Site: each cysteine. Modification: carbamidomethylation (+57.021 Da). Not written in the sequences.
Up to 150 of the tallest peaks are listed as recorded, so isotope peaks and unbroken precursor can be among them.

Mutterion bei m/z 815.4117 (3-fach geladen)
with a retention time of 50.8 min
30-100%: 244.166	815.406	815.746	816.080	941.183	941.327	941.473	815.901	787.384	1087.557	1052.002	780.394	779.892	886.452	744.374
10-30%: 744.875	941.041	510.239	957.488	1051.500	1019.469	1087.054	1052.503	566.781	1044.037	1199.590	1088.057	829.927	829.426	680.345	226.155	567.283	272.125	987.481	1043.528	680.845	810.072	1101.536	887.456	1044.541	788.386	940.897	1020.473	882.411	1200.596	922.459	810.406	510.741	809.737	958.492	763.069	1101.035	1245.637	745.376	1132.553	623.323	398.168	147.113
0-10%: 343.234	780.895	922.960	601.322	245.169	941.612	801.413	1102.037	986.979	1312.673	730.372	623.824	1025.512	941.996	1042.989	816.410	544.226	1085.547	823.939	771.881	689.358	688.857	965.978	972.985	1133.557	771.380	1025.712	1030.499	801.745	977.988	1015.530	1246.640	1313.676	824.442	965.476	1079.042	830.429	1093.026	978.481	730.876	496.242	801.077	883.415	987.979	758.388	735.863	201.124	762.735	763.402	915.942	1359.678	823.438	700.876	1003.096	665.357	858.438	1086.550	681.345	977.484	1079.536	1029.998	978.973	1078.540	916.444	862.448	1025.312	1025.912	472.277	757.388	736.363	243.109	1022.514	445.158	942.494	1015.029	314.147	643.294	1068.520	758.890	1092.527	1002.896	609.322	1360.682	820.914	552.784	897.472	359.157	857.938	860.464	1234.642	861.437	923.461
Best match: (carb)-DLSGFYRHLLNQAVGEEEVPK
ID confidence: 0.75
Assigned peaks: y1 at 147.11, int(LS) at 201.12, y2-H2O at 226.16, int(NQ) at 243.11, y2 at 244.17, y2 isotope at 245.17, b2 at 272.13, int(NQA) at 314.15, y3 at 343.23, b3 at 359.16, b4-H2O at 398.17, int(GEEE) at 445.16, y4 at 472.28, b8^2 at 510.24, b8^2 isotope at 510.74, b9^2 at 566.78, b9^2 isotope at 567.28, y5 at 601.32, b10^2 at 623.32, b10^2 isotope at 623.82, b11^2 at 680.35, b11^2 isotope at 680.85, b11^2 2nd isotope at 681.35, b12-NH3^2 at 735.86, b12-NH3^2 isotope at 736.36, b12^2 at 744.37, b12^2 isotope at 744.88, b12^2 2nd isotope at 745.38, y20^3 at 762.74, y20^3 isotope at 763.07, y20^3 2nd isotope at 763.40, b13-NH3^2 at 771.38, b13-NH3^2 isotope at 771.88, b13^2 at 779.89, b13^2 isotope at 780.39, b13^2 2nd isotope at 780.90, y7 at 787.38, y7 isotope at 788.39, p-NH3^3 at 809.74, p-NH3^3 isotope at 810.07, p-NH3^3 2nd isotope at 810.41, b14-NH3^2 at 820.91, b14^2 at 829.43, b14^2 isotope at 829.93, b14^2 2nd isotope at 830.43, b15^2 at 857.94, b15^2 isotope at 858.44, b7 at 882.41, b7 isotope at 883.42, y8 at 886.45, y8 isotope at 887.46, b16^2 at 922.46, b16^2 isotope at 922.96, b16^2 2nd isotope at 923.46, y9 at 957.49, y9 isotope at 958.49, b17^2 at 986.98, b17^2 isotope at 987.48, b17^2 2nd isotope at 987.98, y17^2 at 1015.03, y17^2 isotope at 1015.53, b8 at 1019.47, b8 isotope at 1020.47, b18-NH3^2 at 1042.99, b18^2 at 1051.50, b18^2 isotope at 1052.00, b18^2 2nd isotope at 1052.50, y10-NH3 at 1068.52, y19-NH3^2 at 1078.54, y19-NH3^2 isotope at 1079.04, y19-NH3^2 2nd isotope at 1079.54, y10 at 1085.55, y10 isotope at 1086.55, y19^2 at 1087.05, y19^2 isotope at 1087.56, y19^2 2nd isotope at 1088.06, b19-NH3^2 at 1092.53, b19-NH3^2 isotope at 1093.03, b19^2 at 1101.04, b19^2 isotope at 1101.54, b19^2 2nd isotope at 1102.04, b9 at 1132.55, b9 isotope at 1133.56, y11 at 1199.59, y11 isotope at 1200.60, b10 at 1245.64, b10 isotope at 1246.64, y12 at 1312.67, y12 isotope at 1313.68, b11 at 1359.68, b11 isotope at 1360.68

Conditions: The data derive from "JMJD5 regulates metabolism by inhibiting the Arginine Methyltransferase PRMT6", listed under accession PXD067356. Species listed for the study: Homo sapiens and Mus musculus. Sample details: genotype: JMJD5 catalytically dead mutant. Protease used: trypsin. The instrument in this experiment was Orbitrap Fusion Lumos; ions were fragmented by HCD.